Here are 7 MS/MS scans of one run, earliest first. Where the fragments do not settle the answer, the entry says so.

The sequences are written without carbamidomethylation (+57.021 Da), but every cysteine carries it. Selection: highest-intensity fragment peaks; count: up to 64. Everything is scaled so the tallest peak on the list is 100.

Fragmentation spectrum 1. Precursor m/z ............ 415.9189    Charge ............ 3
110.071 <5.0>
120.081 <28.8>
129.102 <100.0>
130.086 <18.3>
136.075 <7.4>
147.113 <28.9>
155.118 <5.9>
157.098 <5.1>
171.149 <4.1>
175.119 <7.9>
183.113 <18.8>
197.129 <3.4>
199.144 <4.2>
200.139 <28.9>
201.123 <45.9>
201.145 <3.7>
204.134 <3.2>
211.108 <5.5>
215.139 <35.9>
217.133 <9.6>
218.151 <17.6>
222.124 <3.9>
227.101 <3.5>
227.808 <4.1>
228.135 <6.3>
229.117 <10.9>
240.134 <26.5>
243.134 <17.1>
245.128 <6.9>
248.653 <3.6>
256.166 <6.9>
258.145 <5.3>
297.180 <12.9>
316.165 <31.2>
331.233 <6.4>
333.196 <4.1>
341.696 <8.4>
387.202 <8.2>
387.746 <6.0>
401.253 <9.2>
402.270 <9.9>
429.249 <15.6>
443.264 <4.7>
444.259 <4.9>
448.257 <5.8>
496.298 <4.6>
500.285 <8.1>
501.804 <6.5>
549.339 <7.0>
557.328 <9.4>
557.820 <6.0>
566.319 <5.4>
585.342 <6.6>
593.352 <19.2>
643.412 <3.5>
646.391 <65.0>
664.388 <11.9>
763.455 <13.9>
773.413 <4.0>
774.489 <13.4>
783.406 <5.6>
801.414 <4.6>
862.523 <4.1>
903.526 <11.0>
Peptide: NLGVVVAPHALR
Match probability: 99%
Explained intensity: 16%
Assignments:
110.071 <5.0> [imm(H)]
120.081 <28.8> [none]
129.102 <100.0> [none]
130.086 <18.3> [none]
136.075 <7.4> [none]
147.113 <28.9> [none]
155.118 <5.9> [none]
157.098 <5.1> [none]
171.149 <4.1> [none]
175.119 <7.9> [y1]
183.113 <18.8> [none]
197.129 <3.4> [none]
199.144 <4.2> [none]
200.139 <28.9> [a2]
201.123 <45.9> [none]
201.145 <3.7> [none]
204.134 <3.2> [none]
211.108 <5.5> [b2-NH3]
215.139 <35.9> [none]
217.133 <9.6> [none]
218.151 <17.6> [none]
222.124 <3.9> [none]
227.101 <3.5> [none]
227.808 <4.1> [none]
228.135 <6.3> [b2]
229.117 <10.9> [none]
240.134 <26.5> [none]
243.134 <17.1> [none]
245.128 <6.9> [none]
248.653 <3.6> [y4++]
256.166 <6.9> [none]
258.145 <5.3> [none]
297.180 <12.9> [y5++]
316.165 <31.2> [none]
331.233 <6.4> [none]
333.196 <4.1> [none]
341.696 <8.4> [none]
387.202 <8.2> [none]
387.746 <6.0> [none]
401.253 <9.2> [none]
402.270 <9.9> [none]
429.249 <15.6> [none]
443.264 <4.7> [none]
444.259 <4.9> [b9++]
448.257 <5.8> [none]
496.298 <4.6> [y4]
500.285 <8.1> [none]
501.804 <6.5> [none]
549.339 <7.0> [none]
557.328 <9.4> [none]
557.820 <6.0> [none]
566.319 <5.4> [none]
585.342 <6.6> [none]
593.352 <19.2> [y5]
643.412 <3.5> [none]
646.391 <65.0> [none]
664.388 <11.9> [y6]
763.455 <13.9> [y7]
773.413 <4.0> [none]
774.489 <13.4> [none]
783.406 <5.6> [none]
801.414 <4.6> [none]
862.523 <4.1> [y8]
903.526 <11.0> [none]

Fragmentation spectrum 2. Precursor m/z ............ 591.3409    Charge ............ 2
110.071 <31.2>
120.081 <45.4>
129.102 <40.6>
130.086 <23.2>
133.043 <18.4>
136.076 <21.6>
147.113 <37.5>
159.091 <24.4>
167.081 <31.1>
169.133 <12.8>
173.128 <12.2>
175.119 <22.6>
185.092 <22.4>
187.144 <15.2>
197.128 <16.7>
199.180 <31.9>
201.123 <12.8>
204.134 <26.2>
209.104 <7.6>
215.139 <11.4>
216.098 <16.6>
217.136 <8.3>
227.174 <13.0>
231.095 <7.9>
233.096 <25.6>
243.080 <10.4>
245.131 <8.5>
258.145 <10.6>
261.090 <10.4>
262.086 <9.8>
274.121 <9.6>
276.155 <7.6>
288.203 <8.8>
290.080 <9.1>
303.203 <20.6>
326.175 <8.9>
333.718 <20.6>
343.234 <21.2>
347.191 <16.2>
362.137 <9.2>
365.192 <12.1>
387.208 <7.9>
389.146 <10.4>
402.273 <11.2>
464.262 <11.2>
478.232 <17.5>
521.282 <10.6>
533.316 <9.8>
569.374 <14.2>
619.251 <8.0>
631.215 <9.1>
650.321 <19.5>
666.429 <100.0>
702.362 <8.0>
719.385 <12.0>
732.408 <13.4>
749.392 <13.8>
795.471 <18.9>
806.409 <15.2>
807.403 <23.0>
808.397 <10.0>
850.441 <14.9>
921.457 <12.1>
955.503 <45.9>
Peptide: ILCEPPLALR
Match probability: 99%
Explained intensity: 26%
Assignments:
110.071 <31.2> [none]
120.081 <45.4> [none]
129.102 <40.6> [none]
130.086 <23.2> [none]
133.043 <18.4> [imm(C(cam))]
136.076 <21.6> [none]
147.113 <37.5> [none]
159.091 <24.4> [none]
167.081 <31.1> [none]
169.133 <12.8> [none]
173.128 <12.2> [none]
175.119 <22.6> [y1]
185.092 <22.4> [none]
187.144 <15.2> [none]
197.128 <16.7> [none]
199.180 <31.9> [a2]
201.123 <12.8> [none]
204.134 <26.2> [none]
209.104 <7.6> [none]
215.139 <11.4> [none]
216.098 <16.6> [none]
217.136 <8.3> [none]
227.174 <13.0> [b2]
231.095 <7.9> [none]
233.096 <25.6> [none]
243.080 <10.4> [none]
245.131 <8.5> [none]
258.145 <10.6> [none]
261.090 <10.4> [none]
262.086 <9.8> [none]
274.121 <9.6> [none]
276.155 <7.6> [none]
288.203 <8.8> [y2]
290.080 <9.1> [none]
303.203 <20.6> [none]
326.175 <8.9> [none]
333.718 <20.6> [y6++]
343.234 <21.2> [none]
347.191 <16.2> [none]
362.137 <9.2> [none]
365.192 <12.1> [none]
387.208 <7.9> [b3]
389.146 <10.4> [none]
402.273 <11.2> [none]
464.262 <11.2> [none]
478.232 <17.5> [none]
521.282 <10.6> [none]
533.316 <9.8> [none]
569.374 <14.2> [y5]
619.251 <8.0> [none]
631.215 <9.1> [none]
650.321 <19.5> [none]
666.429 <100.0> [y6]
702.362 <8.0> [none]
719.385 <12.0> [none]
732.408 <13.4> [none]
749.392 <13.8> [none]
795.471 <18.9> [y7]
806.409 <15.2> [none]
807.403 <23.0> [none]
808.397 <10.0> [none]
850.441 <14.9> [none]
921.457 <12.1> [none]
955.503 <45.9> [y8]
Probably co-isolated: AHGVVVEDITVEQAFR [z=3] - b2 209.104, b4 365.192, b5 464.262, y4 521.282, y5 650.321, y6 749.392, b8 807.403, y7 850.441

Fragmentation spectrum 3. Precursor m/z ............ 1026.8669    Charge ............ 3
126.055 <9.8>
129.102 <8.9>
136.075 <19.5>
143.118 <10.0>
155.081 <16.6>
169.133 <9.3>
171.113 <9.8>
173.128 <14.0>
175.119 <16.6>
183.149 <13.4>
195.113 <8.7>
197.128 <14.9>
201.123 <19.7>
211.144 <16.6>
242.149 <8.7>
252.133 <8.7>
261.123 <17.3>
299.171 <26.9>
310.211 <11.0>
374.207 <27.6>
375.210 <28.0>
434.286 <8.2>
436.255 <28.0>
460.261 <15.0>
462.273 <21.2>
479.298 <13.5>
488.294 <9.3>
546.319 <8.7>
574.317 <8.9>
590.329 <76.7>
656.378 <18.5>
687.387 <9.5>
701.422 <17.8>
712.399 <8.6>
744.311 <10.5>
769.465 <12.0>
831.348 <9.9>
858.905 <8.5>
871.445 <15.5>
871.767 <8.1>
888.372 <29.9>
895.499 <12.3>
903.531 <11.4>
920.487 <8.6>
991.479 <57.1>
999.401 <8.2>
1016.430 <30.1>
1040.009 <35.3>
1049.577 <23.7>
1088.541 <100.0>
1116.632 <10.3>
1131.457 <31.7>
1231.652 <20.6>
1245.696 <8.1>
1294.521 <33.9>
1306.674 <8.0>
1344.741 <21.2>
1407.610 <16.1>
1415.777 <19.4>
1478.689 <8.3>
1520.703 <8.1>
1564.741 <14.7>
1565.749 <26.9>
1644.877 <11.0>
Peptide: SLLPGPPLQPPPPAPVLLYDQGSSGQCHR
Match probability: 99%
Explained intensity: 61%
Assignments:
126.055 <9.8> [none]
129.102 <8.9> [none]
136.075 <19.5> [imm(Y)]
143.118 <10.0> [none]
155.081 <16.6> [int PG]
169.133 <9.3> [int PV-CO]
171.113 <9.8> [none]
173.128 <14.0> [a2]
175.119 <16.6> [y1]
183.149 <13.4> [int LP-CO]
195.113 <8.7> [int PP]
197.128 <14.9> [int PV]
201.123 <19.7> [b2]
211.144 <16.6> [int LP]
242.149 <8.7> [int LQ]
252.133 <8.7> [int PGP]
261.123 <17.3> [none]
299.171 <26.9> [none]
310.211 <11.0> [int PVL]
374.207 <27.6> [none]
375.210 <28.0> [none]
434.286 <8.2> [none]
436.255 <28.0> [int PPLQ]
460.261 <15.0> [none]
462.273 <21.2> [int PGPPL]
479.298 <13.5> [none]
488.294 <9.3> [none]
546.319 <8.7> [none]
574.317 <8.9> [none]
590.329 <76.7> [int PGPPLQ]
656.378 <18.5> [none]
687.387 <9.5> [none]
701.422 <17.8> [none]
712.399 <8.6> [none]
744.311 <10.5> [y6]
769.465 <12.0> [none]
831.348 <9.9> [y7]
858.905 <8.5> [y15++]
871.445 <15.5> [none]
871.767 <8.1> [none]
888.372 <29.9> [y8]
895.499 <12.3> [none]
903.531 <11.4> [b9]
920.487 <8.6> [none]
991.479 <57.1> [y18++]
999.401 <8.2> [y9-NH3]
1016.430 <30.1> [y9]
1040.009 <35.3> [y19++]
1049.577 <23.7> [none]
1088.541 <100.0> [y20++]
1116.632 <10.3> [none]
1131.457 <31.7> [y10]
1231.652 <20.6> [none]
1245.696 <8.1> [none]
1294.521 <33.9> [y11]
1306.674 <8.0> [none]
1344.741 <21.2> [b14-H2O]
1407.610 <16.1> [y12]
1415.777 <19.4> [none]
1478.689 <8.3> [none]
1520.703 <8.1> [y13]
1564.741 <14.7> [none]
1565.749 <26.9> [none]
1644.877 <11.0> [none]

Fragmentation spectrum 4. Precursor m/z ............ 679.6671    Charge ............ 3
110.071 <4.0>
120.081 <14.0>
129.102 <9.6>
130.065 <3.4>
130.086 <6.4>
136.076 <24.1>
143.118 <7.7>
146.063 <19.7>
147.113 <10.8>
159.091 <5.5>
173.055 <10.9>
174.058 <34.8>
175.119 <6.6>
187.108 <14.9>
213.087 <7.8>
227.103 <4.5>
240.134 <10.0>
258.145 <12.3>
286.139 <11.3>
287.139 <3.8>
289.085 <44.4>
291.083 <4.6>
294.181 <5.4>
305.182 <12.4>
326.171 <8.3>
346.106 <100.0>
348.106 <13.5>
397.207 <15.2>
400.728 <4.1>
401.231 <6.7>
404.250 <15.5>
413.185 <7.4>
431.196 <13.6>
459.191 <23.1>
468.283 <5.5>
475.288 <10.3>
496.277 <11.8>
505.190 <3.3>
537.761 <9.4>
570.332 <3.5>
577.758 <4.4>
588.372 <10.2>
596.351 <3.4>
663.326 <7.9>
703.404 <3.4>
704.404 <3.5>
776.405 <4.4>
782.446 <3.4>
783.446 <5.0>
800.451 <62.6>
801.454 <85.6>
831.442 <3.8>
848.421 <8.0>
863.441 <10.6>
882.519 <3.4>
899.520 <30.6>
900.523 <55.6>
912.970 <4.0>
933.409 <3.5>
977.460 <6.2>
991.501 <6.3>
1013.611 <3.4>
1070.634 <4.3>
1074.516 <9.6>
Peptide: DPVNGTWYIQSLCQSLR
Match probability: 90%
Explained intensity: 9%
Assignments:
110.071 <4.0> [none]
120.081 <14.0> [none]
129.102 <9.6> [none]
130.065 <3.4> [none]
130.086 <6.4> [none]
136.076 <24.1> [imm(Y)]
143.118 <7.7> [none]
146.063 <19.7> [none]
147.113 <10.8> [none]
159.091 <5.5> [imm(W)]
173.055 <10.9> [none]
174.058 <34.8> [none]
175.119 <6.6> [y1]
187.108 <14.9> [none]
213.087 <7.8> [b2]
227.103 <4.5> [none]
240.134 <10.0> [none]
258.145 <12.3> [none]
286.139 <11.3> [none]
287.139 <3.8> [none]
289.085 <44.4> [none]
291.083 <4.6> [none]
294.181 <5.4> [none]
305.182 <12.4> [none]
326.171 <8.3> [none]
346.106 <100.0> [none]
348.106 <13.5> [none]
397.207 <15.2> [none]
400.728 <4.1> [none]
401.231 <6.7> [none]
404.250 <15.5> [none]
413.185 <7.4> [none]
431.196 <13.6> [none]
459.191 <23.1> [none]
468.283 <5.5> [none]
475.288 <10.3> [none]
496.277 <11.8> [none]
505.190 <3.3> [none]
537.761 <9.4> [none]
570.332 <3.5> [none]
577.758 <4.4> [none]
588.372 <10.2> [none]
596.351 <3.4> [none]
663.326 <7.9> [y5]
703.404 <3.4> [none]
704.404 <3.5> [none]
776.405 <4.4> [y6]
782.446 <3.4> [none]
783.446 <5.0> [none]
800.451 <62.6> [none]
801.454 <85.6> [none]
831.442 <3.8> [none]
848.421 <8.0> [none]
863.441 <10.6> [y7]
882.519 <3.4> [none]
899.520 <30.6> [none]
900.523 <55.6> [none]
912.970 <4.0> [none]
933.409 <3.5> [b8]
977.460 <6.2> [none]
991.501 <6.3> [y8]
1013.611 <3.4> [none]
1070.634 <4.3> [none]
1074.516 <9.6> [none]

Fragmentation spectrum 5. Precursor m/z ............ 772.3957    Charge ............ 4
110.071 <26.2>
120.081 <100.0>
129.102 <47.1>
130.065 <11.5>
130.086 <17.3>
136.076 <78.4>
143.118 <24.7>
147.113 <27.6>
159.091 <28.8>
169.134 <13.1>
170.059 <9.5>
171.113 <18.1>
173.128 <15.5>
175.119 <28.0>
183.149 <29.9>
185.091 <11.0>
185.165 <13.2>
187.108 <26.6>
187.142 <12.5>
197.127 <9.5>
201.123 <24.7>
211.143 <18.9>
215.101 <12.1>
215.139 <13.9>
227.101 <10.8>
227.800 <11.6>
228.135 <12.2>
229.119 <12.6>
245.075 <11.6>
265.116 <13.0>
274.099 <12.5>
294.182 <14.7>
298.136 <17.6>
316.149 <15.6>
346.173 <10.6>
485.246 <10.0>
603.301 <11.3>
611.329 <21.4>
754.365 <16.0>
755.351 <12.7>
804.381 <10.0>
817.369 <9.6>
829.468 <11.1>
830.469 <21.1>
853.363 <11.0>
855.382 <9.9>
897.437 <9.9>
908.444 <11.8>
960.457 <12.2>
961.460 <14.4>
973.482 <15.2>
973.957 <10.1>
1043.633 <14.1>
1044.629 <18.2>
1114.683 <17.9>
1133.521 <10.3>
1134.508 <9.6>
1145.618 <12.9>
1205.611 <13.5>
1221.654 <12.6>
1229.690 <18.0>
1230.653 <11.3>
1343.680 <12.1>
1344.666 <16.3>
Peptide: DVTLPLEAERPLVTDMTPSLETEMTLGK
Match probability: 60%
Next best: something unlisted (prob. 40%)
Assignments:
110.071 <26.2> [none]
120.081 <100.0> [none]
129.102 <47.1> [y1-H2O]
130.065 <11.5> [none]
130.086 <17.3> [y1-NH3]
136.076 <78.4> [none]
143.118 <24.7> [none]
147.113 <27.6> [y1]
159.091 <28.8> [none]
169.134 <13.1> [none]
170.059 <9.5> [none]
171.113 <18.1> [none]
173.128 <15.5> [none]
175.119 <28.0> [none]
183.149 <29.9> [none]
185.091 <11.0> [none]
185.165 <13.2> [none]
187.108 <26.6> [a2]
187.142 <12.5> [none]
197.127 <9.5> [none]
201.123 <24.7> [y4-NH3++]
211.143 <18.9> [none]
215.101 <12.1> [b2]
215.139 <13.9> [none]
227.101 <10.8> [none]
227.800 <11.6> [none]
228.135 <12.2> [none]
229.119 <12.6> [none]
245.075 <11.6> [none]
265.116 <13.0> [none]
274.099 <12.5> [none]
294.182 <14.7> [none]
298.136 <17.6> [b3-H2O]
316.149 <15.6> [b3]
346.173 <10.6> [none]
485.246 <10.0> [none]
603.301 <11.3> [y11++]
611.329 <21.4> [b11++]
754.365 <16.0> [none]
755.351 <12.7> [none]
804.381 <10.0> [none]
817.369 <9.6> [none]
829.468 <11.1> [none]
830.469 <21.1> [none]
853.363 <11.0> [none]
855.382 <9.9> [none]
897.437 <9.9> [none]
908.444 <11.8> [y8]
960.457 <12.2> [none]
961.460 <14.4> [none]
973.482 <15.2> [y18-NH3++]
973.957 <10.1> [none]
1043.633 <14.1> [none]
1044.629 <18.2> [none]
1114.683 <17.9> [none]
1133.521 <10.3> [none]
1134.508 <9.6> [none]
1145.618 <12.9> [none]
1205.611 <13.5> [y11]
1221.654 <12.6> [b11]
1229.690 <18.0> [none]
1230.653 <11.3> [none]
1343.680 <12.1> [none]
1344.666 <16.3> [none]

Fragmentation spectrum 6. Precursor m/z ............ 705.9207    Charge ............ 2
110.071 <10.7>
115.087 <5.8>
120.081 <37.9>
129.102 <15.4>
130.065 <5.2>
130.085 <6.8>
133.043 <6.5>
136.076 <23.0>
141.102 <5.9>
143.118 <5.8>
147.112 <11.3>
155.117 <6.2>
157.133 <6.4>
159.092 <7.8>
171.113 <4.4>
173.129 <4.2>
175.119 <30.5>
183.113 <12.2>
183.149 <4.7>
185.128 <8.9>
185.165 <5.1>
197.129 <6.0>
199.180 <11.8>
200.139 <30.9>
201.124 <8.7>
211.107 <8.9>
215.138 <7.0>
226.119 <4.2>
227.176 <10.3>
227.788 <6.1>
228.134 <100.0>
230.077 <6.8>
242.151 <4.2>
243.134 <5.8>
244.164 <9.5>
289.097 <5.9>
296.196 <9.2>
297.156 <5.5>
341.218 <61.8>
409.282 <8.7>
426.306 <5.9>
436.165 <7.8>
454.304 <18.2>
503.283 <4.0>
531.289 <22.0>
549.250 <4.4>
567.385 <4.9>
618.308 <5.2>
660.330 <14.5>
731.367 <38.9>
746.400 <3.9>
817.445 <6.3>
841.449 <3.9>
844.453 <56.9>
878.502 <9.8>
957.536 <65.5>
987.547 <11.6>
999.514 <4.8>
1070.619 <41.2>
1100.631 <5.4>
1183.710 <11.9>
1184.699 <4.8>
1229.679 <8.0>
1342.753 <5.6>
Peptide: LNIIIIAEGAIDR
Match probability: 99%
Explained intensity: 61%
Assignments:
110.071 <10.7> [none]
115.087 <5.8> [none]
120.081 <37.9> [none]
129.102 <15.4> [none]
130.065 <5.2> [none]
130.085 <6.8> [none]
133.043 <6.5> [none]
136.076 <23.0> [none]
141.102 <5.9> [none]
143.118 <5.8> [none]
147.112 <11.3> [none]
155.117 <6.2> [none]
157.133 <6.4> [int IA-CO]
159.092 <7.8> [none]
171.113 <4.4> [none]
173.129 <4.2> [none]
175.119 <30.5> [y1]
183.113 <12.2> [none]
183.149 <4.7> [none]
185.128 <8.9> [int IA]
185.165 <5.1> [none]
197.129 <6.0> [none]
199.180 <11.8> [int II-CO]
200.139 <30.9> [a2]
201.124 <8.7> [none]
211.107 <8.9> [b2-NH3]
215.138 <7.0> [none]
226.119 <4.2> [none]
227.176 <10.3> [int II]
227.788 <6.1> [none]
228.134 <100.0> [b2]
230.077 <6.8> [none]
242.151 <4.2> [int GAI]
243.134 <5.8> [none]
244.164 <9.5> [none]
289.097 <5.9> [none]
296.196 <9.2> [none]
297.156 <5.5> [none]
341.218 <61.8> [b3]
409.282 <8.7> [none]
426.306 <5.9> [a4]
436.165 <7.8> [none]
454.304 <18.2> [b4]
503.283 <4.0> [none]
531.289 <22.0> [y5]
549.250 <4.4> [none]
567.385 <4.9> [b5]
618.308 <5.2> [none]
660.330 <14.5> [y6]
731.367 <38.9> [y7]
746.400 <3.9> [none]
817.445 <6.3> [none]
841.449 <3.9> [none]
844.453 <56.9> [y8]
878.502 <9.8> [none]
957.536 <65.5> [y9]
987.547 <11.6> [none]
999.514 <4.8> [none]
1070.619 <41.2> [y10]
1100.631 <5.4> [none]
1183.710 <11.9> [y11]
1184.699 <4.8> [none]
1229.679 <8.0> [none]
1342.753 <5.6> [none]

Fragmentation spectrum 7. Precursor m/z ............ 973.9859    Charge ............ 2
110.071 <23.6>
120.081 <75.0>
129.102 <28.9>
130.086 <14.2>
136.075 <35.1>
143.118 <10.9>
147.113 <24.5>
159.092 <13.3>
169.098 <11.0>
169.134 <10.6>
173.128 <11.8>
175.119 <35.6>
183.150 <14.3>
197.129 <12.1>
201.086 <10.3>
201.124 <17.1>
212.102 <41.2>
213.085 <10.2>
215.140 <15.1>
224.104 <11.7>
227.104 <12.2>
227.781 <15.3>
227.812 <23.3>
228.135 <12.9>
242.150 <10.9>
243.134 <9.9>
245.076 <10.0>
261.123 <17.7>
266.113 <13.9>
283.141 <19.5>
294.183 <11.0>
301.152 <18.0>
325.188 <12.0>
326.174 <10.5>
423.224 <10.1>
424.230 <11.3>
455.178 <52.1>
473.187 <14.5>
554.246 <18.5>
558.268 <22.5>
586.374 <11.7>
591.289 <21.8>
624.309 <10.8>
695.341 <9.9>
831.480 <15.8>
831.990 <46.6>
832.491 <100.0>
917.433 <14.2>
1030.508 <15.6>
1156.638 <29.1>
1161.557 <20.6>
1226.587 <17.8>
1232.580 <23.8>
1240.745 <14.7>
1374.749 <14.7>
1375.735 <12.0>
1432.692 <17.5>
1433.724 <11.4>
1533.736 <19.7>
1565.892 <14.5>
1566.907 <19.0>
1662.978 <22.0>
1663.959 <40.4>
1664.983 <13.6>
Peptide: TAQLTSLAMLMLDGYYR
Match probability: 99%
Explained intensity: 19%
Assignments:
110.071 <23.6> [none]
120.081 <75.0> [none]
129.102 <28.9> [none]
130.086 <14.2> [none]
136.075 <35.1> [imm(Y)]
143.118 <10.9> [none]
147.113 <24.5> [none]
159.092 <13.3> [none]
169.098 <11.0> [none]
169.134 <10.6> [none]
173.128 <11.8> [none]
175.119 <35.6> [y1]
183.150 <14.3> [none]
197.129 <12.1> [none]
201.086 <10.3> [none]
201.124 <17.1> [none]
212.102 <41.2> [none]
213.085 <10.2> [none]
215.140 <15.1> [none]
224.104 <11.7> [none]
227.104 <12.2> [none]
227.781 <15.3> [none]
227.812 <23.3> [none]
228.135 <12.9> [none]
242.150 <10.9> [none]
243.134 <9.9> [none]
245.076 <10.0> [none]
261.123 <17.7> [none]
266.113 <13.9> [none]
283.141 <19.5> [b3-H2O]
294.183 <11.0> [none]
301.152 <18.0> [b3]
325.188 <12.0> [none]
326.174 <10.5> [none]
423.224 <10.1> [none]
424.230 <11.3> [none]
455.178 <52.1> [none]
473.187 <14.5> [none]
554.246 <18.5> [none]
558.268 <22.5> [y4]
586.374 <11.7> [none]
591.289 <21.8> [none]
624.309 <10.8> [none]
695.341 <9.9> [none]
831.480 <15.8> [none]
831.990 <46.6> [none]
832.491 <100.0> [none]
917.433 <14.2> [y7]
1030.508 <15.6> [y8]
1156.638 <29.1> [none]
1161.557 <20.6> [y9]
1226.587 <17.8> [none]
1232.580 <23.8> [y10]
1240.745 <14.7> [none]
1374.749 <14.7> [none]
1375.735 <12.0> [none]
1432.692 <17.5> [y12]
1433.724 <11.4> [none]
1533.736 <19.7> [y13]
1565.892 <14.5> [none]
1566.907 <19.0> [none]
1662.978 <22.0> [none]
1663.959 <40.4> [none]
1664.983 <13.6> [none]

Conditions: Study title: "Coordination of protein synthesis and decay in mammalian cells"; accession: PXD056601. Taxonomy: Mus musculus. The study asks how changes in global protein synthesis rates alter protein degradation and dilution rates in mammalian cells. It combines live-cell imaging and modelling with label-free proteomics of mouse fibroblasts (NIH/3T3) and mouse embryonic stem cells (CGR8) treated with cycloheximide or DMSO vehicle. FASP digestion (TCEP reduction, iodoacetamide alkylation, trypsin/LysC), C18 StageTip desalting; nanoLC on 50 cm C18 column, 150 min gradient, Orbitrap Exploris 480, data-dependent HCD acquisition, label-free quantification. The proteins were cleaved with trypsin. Fragmentation: HCD; instrument: Orbitrap Exploris 480.